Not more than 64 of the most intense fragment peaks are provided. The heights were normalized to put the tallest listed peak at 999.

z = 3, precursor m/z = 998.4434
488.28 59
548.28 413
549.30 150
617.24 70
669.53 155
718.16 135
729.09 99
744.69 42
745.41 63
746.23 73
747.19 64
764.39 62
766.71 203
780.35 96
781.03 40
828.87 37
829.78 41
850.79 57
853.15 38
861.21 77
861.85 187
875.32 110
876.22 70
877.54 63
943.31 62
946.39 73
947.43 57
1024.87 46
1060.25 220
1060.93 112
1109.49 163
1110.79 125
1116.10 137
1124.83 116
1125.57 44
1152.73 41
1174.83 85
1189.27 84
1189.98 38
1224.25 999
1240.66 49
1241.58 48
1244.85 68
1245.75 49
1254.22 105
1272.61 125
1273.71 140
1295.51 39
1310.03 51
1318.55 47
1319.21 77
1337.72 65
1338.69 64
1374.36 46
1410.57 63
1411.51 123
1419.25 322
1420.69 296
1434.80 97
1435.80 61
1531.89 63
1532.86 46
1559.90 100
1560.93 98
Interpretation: unknown

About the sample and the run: Sample: Homo sapiens. Sample conditions: material: cells (streptavidin-enriched proximity-labeled proteins); genotype: doxycycline-inducible AT1R-APEX overexpression; extract: biotin-streptavidin enrichment; method: TMT multiplexed labeling, Orbitrap. The peptides result from digestion with trypsin. Fragmentation by CID. Fragment tolerance: 0.5 m/z.